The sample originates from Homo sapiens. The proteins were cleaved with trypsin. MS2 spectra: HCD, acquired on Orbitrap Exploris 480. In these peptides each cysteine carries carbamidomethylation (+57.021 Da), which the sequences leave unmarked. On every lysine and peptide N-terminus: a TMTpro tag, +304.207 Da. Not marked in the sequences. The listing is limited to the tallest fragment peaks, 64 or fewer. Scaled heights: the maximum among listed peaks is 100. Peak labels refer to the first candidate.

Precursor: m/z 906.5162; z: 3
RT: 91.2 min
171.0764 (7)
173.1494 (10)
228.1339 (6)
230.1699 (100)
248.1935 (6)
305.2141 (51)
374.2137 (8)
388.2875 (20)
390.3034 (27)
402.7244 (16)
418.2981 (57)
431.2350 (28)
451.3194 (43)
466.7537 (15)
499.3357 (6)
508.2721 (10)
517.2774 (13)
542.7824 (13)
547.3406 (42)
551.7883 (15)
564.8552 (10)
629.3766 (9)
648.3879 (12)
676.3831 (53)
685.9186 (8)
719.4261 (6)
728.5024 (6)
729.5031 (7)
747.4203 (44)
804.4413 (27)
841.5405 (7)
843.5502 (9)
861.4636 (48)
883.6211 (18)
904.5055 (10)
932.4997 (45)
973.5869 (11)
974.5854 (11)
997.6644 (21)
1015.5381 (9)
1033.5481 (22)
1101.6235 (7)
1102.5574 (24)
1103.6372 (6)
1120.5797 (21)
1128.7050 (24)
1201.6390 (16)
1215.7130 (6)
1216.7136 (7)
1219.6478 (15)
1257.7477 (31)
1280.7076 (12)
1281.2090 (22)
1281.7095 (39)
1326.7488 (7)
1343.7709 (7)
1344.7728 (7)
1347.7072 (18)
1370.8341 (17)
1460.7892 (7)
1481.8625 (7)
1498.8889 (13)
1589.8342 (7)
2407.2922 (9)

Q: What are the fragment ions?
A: y1 = 451.3194, y2 = 883.6211, y3 = 997.6644, y3(2+) = 499.3357, y4 = 1128.7050, y4(2+) = 564.8552, y5 = 1257.7477, y5(2+) = 629.3766, y6 = 1370.8341, y6(2+) = 685.9186, y7 = 1498.8889, b1 = 418.2981, b2 = 547.3406, b3 = 676.3831, b4 = 747.4203, b5 = 804.4413, b6 = 861.4636, b7 = 932.4997, b8 = 1033.5481, b9 = 1120.5797, b10 = 1219.6478, b11 = 1347.7072, b12 = 1460.7892, b13 = 1589.8342, y7-NH3 = 1481.8625, b8-H2O = 1015.5381, b10-H2O = 1201.6390, a1 = 390.3034, a3 = 648.3879, a4 = 719.4261, a7 = 904.5055, internal VQ = 228.1339, cleaved tag = 305.2141

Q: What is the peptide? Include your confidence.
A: LEEAGGATSVQIEMNKK (0.99)

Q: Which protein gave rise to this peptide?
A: Myosin-6 (MYH6, P13533), residues 1152 to 1168 (other genes whose proteins hold it: 1).

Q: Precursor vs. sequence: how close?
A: A theoretical m/z of 906.5156 puts the error at +0.6 ppm.

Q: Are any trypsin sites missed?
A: 1, after K16.